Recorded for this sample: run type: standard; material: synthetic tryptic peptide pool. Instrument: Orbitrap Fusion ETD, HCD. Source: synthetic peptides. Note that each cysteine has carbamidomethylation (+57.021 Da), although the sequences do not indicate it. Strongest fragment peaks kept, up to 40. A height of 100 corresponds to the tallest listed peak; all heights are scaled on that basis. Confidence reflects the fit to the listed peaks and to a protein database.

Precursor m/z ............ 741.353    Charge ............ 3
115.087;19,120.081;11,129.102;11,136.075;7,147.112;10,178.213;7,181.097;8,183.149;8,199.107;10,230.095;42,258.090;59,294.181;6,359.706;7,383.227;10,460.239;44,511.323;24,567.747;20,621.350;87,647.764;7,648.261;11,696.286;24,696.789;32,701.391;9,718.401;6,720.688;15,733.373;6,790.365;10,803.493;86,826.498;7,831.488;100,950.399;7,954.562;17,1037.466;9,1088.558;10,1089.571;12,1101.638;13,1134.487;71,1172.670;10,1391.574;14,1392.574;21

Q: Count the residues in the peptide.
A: Residues: 19.

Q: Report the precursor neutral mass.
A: 2221.037 Da. Working: subtract the proton mass 1.00728 from the m/z, then multiply by 3.

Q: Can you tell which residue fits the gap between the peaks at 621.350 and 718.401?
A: Gap of 97.051 observed, consistent with residue mass 97.053 for proline (P).

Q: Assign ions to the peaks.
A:
immonium F 120.08
y1-H2O 129.10
y1 147.11
internal PC-CO 230.10
internal PC 258.09
b6^2 359.71
y4 460.24
y10^2 567.75
b5 621.35
y11^2 647.76
y12^2 696.29
y12^2 iso1 696.79
b6 718.40
y7 790.37
a7 803.49
b7 831.49
y8 950.40
b9 1088.56
b9 iso1 1089.57
y10 1134.49
y12 1391.57
y12 iso1 1392.57

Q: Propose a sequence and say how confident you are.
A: RIFFGPIPCPSCGSWPSEK
Estimated confidence: confident, 99%